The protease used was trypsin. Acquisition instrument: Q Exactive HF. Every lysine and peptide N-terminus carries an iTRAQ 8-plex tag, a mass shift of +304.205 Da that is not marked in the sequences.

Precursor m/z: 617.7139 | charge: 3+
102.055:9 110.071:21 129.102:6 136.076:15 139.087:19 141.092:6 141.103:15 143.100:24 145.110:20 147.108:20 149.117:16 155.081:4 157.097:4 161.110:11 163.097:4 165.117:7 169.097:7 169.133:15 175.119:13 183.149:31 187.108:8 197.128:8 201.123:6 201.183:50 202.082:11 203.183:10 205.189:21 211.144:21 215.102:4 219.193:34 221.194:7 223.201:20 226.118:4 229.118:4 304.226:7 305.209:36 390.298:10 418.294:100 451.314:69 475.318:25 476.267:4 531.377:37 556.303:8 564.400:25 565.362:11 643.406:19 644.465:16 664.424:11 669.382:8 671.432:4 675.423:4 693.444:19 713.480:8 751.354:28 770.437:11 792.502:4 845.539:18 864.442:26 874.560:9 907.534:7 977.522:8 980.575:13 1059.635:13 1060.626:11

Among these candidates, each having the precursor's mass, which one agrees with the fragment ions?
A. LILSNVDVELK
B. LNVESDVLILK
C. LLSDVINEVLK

Answer A: LILSNVDVELK. Matched b and y ions per candidate: 10 for A, 3 for B and 6 for C.

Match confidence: 90%
Fragment ions:
y1	451.314
y2	564.400
y3	693.444
y4	792.502
y5	907.534
b1	418.294
b2	531.377
b3	644.465
b5	845.539
b7	1059.635
y3-H2O	675.423
b4-H2O	713.480
a1	390.298
imm. E	102.055
tag ion	305.209